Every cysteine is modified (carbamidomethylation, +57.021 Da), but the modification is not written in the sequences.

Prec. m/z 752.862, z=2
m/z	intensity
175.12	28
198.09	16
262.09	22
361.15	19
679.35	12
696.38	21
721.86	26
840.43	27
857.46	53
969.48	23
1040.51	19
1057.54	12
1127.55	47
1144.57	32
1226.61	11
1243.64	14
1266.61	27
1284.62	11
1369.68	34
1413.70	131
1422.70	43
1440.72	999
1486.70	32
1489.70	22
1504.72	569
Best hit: M[Oxidation]NVSAEGSPGRVER - 90%
Mods: oxidation on M1; Elemental formula: C59H101N21O23S; Cleavages seen: 6 of 13; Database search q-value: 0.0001; Protein: Inorganic pyrophosphatase (LOC113500459, A0A7E5W8Q6); Location: 293-306; Protein's organism: Trichoplusia ni
Peak assignments:
y1: 175.12
b2-CH4SO: 198.09
b2: 262.09
b3: 361.15
y13++: 679.35
y6-NH3: 696.38
y8-NH3: 840.43
y8: 857.46
y9-NH3: 969.48
y10-NH3: 1040.51
y10: 1057.54
y11-NH3: 1127.55
y11: 1144.57
y12-NH3: 1226.61
y12: 1243.64
b13-CH4SO: 1266.61
prec: 1504.72

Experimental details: Organisms in this study: Spodoptera frugiperda and Trichoplusia ni. Sample details: strain: High Five; material: cells; extract: tryptic peptides, high pH reversed-phase prefractionated; method: MaxQuant Andromeda peak list, HCD FTMS. The proteins were cleaved with trypsin. Note that fragments of known charge are reported as if singly charged.